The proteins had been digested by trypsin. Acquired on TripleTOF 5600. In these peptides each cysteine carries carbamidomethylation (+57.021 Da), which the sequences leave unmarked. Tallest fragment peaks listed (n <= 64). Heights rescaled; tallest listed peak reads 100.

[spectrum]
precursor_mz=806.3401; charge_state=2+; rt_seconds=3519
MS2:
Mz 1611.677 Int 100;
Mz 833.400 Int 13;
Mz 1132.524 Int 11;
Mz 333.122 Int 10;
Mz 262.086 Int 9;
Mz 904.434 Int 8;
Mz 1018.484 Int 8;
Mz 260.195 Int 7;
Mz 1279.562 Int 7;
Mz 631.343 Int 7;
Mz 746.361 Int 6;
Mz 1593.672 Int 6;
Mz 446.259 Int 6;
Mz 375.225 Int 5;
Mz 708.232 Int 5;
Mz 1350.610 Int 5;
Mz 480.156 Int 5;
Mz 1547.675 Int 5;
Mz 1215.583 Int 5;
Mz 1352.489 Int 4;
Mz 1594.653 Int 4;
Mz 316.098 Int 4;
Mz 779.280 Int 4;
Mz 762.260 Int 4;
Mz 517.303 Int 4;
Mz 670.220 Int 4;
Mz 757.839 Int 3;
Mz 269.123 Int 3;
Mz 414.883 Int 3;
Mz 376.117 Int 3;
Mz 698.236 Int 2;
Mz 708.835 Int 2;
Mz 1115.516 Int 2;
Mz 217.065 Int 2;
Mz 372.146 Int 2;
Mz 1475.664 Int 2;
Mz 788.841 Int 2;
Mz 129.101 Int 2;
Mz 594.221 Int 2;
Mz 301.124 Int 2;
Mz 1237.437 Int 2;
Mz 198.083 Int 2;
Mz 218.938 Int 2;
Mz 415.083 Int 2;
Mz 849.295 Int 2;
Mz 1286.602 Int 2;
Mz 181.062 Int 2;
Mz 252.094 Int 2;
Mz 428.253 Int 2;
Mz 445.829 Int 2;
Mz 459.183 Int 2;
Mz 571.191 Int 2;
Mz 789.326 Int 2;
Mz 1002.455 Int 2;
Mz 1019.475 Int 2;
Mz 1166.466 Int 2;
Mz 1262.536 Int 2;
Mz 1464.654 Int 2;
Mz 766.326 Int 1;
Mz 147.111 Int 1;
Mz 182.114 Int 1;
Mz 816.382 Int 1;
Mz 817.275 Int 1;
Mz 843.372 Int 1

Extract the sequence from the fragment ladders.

The 2+ precursor at m/z 806.3401 corresponds to a neutral mass of 1610.666 Da.

y ions: C-terminus first, starting mass water plus a proton (19.018):
y1 147.111: +128.093 = K
y2 260.195: +113.084 = L/I
y3 375.225: +115.030 = D
y4 446.259: +71.034 = A
y5 517.303: +71.044 = A
y6 631.343: +114.040 = N
y7 746.361: +115.018 = D
y8 833.400: +87.039 = S
y9 904.434: +71.034 = A
y10 1018.484: +114.050 = N
y11 1132.524: +114.040 = N
y12 1279.562: +147.038 = M(+15.99)
y13 1350.610: +71.048 = A
y14 1464.654: +114.044 = N
From the final y ion to the full peptide (MH+): 147.02 = M(+15.99)

b series, N-terminal residue first, counted from a proton (1.007):
b2 262.086: +261.079 = maybe C(+57.02) + T, or M(+15.99) + N; order not shown
b3 333.122: +71.036 = A
b4 480.156: +147.034 = M(+15.99)
b6 708.232: +228.076 = maybe M + P, or N + N; order not shown
b7 779.280: +71.048 = A
b? 1237.437: +458.157 = unidentified residues
Going from the last b ion to the whole peptide (MH+ minus water): 356.23 = unidentified residues

The matched peptide reads M(+15.99)NAM(+15.99)NNASDNAADLK and has a calculated mass of 1610.666 Da. The mass differences alone cannot distinguish L from I.

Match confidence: high
Fragment annotation:
- y1-H2O, 129.101
- y1, 147.111
- y2, 260.195
- b2, 262.086
- b3-CH4SO, 269.123
- b3-NH3, 316.098
- b3, 333.122
- y3, 375.225
- y4-H2O, 428.253
- y4, 446.259
- b4, 480.156
- y5, 517.303
- y6, 631.343
- b6, 708.232
- y7, 746.361
- b7-NH3, 762.260
- b7, 779.280
- y8-NH3, 816.382
- y8, 833.400
- b8-NH3, 849.295
- y9, 904.434
- y10, 1018.484
- y11-NH3, 1115.516
- y11, 1132.524
- b12, 1237.437
- y12-NH3, 1262.536
- y12, 1279.562
- y13-CH4SO, 1286.602
- y13, 1350.610
- b13, 1352.489
- y14, 1464.654
- parent, 1611.677